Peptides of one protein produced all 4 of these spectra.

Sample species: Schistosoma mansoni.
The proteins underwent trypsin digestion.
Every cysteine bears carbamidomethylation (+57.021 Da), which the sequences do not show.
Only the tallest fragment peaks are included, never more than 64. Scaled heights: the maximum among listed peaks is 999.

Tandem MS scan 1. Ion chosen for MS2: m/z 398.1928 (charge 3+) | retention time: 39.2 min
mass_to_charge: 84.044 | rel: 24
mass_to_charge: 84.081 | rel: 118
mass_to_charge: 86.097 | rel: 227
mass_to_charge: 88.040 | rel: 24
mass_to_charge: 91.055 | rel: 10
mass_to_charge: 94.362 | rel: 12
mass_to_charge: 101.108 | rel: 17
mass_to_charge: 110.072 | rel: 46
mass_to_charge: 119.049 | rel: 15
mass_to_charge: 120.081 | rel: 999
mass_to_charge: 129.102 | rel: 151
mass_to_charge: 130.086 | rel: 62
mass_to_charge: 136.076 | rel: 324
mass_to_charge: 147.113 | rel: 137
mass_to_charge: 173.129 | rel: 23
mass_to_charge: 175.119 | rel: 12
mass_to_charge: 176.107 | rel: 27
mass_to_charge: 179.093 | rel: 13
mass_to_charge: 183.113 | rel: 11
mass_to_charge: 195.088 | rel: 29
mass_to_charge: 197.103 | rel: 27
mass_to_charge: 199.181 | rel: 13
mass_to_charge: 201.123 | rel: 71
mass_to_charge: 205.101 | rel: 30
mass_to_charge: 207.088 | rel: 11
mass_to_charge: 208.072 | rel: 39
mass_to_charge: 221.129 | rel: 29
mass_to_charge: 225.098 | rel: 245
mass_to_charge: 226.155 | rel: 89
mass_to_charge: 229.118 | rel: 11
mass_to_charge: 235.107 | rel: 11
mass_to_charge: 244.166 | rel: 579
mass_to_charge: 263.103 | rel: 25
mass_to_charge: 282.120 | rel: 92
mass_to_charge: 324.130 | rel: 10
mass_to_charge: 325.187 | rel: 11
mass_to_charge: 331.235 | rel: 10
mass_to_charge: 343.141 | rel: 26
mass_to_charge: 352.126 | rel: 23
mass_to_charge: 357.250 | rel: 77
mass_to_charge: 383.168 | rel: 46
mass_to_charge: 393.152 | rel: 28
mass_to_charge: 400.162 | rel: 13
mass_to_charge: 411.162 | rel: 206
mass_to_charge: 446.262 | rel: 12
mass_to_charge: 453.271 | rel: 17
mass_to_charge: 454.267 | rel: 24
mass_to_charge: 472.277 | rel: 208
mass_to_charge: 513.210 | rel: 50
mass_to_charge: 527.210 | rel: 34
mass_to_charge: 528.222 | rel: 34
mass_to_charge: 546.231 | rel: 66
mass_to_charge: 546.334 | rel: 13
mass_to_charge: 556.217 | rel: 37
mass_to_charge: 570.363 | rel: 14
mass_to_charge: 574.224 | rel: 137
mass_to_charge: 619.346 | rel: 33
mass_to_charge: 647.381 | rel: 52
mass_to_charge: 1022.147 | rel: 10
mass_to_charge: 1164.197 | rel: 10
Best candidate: SHGEYFDLPK
Est. probability: 99%
Other contenders: none
Fragment annotation: 84.044 imm(E-H2O), 84.081 imm(K-NH3), 86.097 imm(L/I), 88.040 imm(D), 101.108 imm(K), 110.072 imm(H), 120.081 imm(F), 129.102 y1-H2O, 130.086 y1-NH3, 136.076 imm(Y), 147.113 y1, 195.088 internal-HG, 197.103 a2, 201.123 internal-DL-CO, 207.088 b2-H2O, 225.098 b2, 226.155 y2-H2O, 229.118 internal-DL, 235.107 internal-FD-CO, 244.166 y2, 263.103 internal-FD, 282.120 b3, 324.130 internal-HGE, 357.250 y3, 383.168 a4, 393.152 b4-H2O, 411.162 b4, 454.267 y4-H2O, 472.277 y4, 546.231 a5, 556.217 b5-H2O, 574.224 b5, 619.346 y5

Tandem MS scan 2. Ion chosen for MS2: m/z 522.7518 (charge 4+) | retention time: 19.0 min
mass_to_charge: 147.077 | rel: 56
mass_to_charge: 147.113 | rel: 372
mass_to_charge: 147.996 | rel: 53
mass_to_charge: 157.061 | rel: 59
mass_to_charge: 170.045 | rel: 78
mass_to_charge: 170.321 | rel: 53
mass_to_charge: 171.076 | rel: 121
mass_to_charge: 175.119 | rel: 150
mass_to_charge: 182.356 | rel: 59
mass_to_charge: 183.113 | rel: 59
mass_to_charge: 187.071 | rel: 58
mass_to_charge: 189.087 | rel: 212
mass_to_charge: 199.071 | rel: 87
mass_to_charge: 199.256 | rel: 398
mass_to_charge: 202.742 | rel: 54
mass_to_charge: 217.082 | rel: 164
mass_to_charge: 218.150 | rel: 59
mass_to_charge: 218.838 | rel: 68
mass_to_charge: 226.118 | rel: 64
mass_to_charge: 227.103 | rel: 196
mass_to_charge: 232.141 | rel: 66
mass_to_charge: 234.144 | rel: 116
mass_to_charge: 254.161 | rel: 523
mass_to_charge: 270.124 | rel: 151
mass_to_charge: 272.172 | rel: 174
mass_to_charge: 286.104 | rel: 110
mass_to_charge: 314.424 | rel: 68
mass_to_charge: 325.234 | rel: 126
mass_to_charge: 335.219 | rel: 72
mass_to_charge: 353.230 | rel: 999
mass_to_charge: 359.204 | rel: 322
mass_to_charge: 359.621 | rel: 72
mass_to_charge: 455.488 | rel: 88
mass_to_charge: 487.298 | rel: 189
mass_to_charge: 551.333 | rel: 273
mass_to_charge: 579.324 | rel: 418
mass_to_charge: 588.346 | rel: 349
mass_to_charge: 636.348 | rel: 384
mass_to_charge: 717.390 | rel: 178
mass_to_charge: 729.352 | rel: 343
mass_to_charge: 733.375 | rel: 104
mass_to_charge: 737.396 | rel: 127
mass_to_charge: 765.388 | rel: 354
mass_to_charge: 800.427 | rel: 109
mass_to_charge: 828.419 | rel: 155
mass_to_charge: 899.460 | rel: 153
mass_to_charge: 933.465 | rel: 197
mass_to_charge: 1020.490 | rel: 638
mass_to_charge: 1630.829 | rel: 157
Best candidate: RPVPEGESSESSEETKSPR
Est. probability: 99%
Other contenders: none
Fragment annotation: 175.119 y1, 187.071 internal-EG, 189.087 internal-ES-CO, 199.071 internal-ES-H2O, 217.082 internal-ES, 227.103 internal-PE, 254.161 b2, 272.172 y2, 325.234 a3, 335.219 b3-H2O, 353.230 b3, 359.204 y3, 487.298 y4, 551.333 a5, 579.324 b5, 588.346 y5, 636.348 b6, 717.390 y6, 737.396 a7, 765.388 b7, 828.419 y7-H2O, 933.465 y8, 1020.490 y9

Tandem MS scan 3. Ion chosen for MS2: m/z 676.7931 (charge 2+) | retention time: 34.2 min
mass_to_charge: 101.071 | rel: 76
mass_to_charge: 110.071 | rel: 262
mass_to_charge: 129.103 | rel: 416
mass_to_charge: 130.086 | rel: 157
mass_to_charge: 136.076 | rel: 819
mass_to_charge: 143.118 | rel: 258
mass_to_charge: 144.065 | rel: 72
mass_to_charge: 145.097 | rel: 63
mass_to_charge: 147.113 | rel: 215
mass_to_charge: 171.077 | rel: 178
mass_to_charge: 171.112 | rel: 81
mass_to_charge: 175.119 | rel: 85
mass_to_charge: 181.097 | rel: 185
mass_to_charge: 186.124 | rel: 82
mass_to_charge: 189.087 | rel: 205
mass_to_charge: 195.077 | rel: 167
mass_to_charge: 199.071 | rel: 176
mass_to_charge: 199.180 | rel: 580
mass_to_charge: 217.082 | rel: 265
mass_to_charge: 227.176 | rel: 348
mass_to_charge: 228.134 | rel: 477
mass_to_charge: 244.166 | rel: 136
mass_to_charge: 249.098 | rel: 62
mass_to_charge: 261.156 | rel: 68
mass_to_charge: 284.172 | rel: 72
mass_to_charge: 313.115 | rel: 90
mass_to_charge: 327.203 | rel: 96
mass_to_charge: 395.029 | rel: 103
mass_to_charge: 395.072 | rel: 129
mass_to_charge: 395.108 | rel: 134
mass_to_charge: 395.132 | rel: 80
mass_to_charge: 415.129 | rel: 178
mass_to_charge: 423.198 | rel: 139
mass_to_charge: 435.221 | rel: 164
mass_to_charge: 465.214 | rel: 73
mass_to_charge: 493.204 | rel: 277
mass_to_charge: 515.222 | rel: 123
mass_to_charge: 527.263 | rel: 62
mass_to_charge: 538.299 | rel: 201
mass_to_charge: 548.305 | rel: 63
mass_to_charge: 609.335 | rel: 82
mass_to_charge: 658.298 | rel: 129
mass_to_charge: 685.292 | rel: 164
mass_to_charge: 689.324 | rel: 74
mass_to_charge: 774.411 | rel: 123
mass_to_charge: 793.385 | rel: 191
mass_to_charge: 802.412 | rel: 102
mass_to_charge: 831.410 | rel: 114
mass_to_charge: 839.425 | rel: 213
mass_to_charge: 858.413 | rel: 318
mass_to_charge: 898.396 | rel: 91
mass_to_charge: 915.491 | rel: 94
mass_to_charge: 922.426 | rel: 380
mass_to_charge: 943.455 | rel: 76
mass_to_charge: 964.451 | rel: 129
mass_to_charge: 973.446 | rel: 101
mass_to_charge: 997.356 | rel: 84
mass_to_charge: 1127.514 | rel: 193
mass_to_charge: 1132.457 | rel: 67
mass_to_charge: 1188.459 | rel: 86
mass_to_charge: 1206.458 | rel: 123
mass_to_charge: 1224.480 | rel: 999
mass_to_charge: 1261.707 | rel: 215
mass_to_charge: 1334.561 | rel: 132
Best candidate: TDYDSLMDQHK
Est. probability: 99%
Other contenders: none
Fragment annotation: 101.071 imm(Q), 110.071 imm(H), 129.103 y1-H2O, 130.086 y1-NH3, 136.076 imm(Y), 147.113 y1, 189.087 a2, 199.071 b2-H2O, 217.082 b2, 284.172 y2, 527.263 y4, 658.298 y5, 858.413 y7, 973.446 y8, 1188.459 b10-H2O
Probable second peptide in the scan: DTNVEMNLNSSK/2 at m/z 676.31, with 435.221 y4, 548.305 y5, 793.385 y7, 922.426 y8

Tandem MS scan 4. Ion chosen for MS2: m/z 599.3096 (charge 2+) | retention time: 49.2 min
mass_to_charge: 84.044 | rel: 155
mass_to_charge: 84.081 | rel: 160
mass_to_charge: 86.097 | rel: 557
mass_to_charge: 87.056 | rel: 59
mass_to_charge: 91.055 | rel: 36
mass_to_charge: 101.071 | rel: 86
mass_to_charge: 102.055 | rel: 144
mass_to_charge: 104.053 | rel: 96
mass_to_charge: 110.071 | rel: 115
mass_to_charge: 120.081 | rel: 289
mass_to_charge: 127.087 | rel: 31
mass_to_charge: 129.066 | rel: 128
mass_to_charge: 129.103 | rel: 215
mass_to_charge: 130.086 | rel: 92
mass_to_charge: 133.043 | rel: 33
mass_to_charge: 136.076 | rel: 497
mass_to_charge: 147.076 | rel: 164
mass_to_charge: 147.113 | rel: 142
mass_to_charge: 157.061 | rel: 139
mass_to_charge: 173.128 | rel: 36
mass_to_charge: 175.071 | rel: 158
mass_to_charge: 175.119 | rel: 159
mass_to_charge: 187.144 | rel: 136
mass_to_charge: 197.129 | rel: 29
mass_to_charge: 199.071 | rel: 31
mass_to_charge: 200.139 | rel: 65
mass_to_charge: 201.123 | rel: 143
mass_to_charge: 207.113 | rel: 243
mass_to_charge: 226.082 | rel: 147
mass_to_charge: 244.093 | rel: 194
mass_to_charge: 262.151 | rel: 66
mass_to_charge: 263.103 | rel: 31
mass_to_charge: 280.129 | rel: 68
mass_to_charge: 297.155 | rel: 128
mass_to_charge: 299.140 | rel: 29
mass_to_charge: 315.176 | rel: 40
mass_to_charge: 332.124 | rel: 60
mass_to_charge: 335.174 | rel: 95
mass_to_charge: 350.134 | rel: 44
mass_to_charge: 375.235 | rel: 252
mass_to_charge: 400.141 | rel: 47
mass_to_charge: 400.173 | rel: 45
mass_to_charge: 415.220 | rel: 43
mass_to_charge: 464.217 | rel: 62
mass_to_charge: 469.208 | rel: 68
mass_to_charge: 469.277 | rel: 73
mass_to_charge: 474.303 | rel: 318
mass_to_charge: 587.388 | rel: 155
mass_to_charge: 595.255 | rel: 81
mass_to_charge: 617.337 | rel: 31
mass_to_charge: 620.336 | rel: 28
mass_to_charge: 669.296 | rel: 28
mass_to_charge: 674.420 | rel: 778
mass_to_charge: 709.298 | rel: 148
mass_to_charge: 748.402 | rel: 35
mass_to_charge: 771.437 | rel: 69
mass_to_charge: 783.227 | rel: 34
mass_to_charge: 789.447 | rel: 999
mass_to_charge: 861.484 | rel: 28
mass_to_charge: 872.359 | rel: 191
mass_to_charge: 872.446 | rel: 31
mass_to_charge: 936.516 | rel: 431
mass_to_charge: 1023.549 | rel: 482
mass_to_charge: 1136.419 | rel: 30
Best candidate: SSSFDSLVISR
Est. probability: 99%
Other contenders: none
Fragment annotation: 86.097 imm(L/I), 120.081 imm(F), 147.076 a2, 157.061 b2-H2O, 173.128 internal-SL-CO, 175.071 b2, 175.119 y1, 201.123 internal-SL, 244.093 b3-H2O, 262.151 y2, 263.103 internal-FD, 332.124 internal-SFD-H2O, 350.134 internal-SFD, 375.235 y3, 415.220 internal-DSLV, 474.303 y4, 587.388 y5, 674.420 y6, 771.437 y7-H2O, 789.447 y7, 936.516 y8, 1023.549 y9

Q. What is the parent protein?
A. LTD domain-containing protein (A0A5K4FB57).

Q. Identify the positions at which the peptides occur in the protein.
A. RPVPEGESSESSEETKSPR (16-34), SSSFDSLVISR (35-45), TDYDSLMDQHK (172-182), SHGEYFDLPK (699-708).

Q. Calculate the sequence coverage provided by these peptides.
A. 51 of 739 residues; coverage 7%.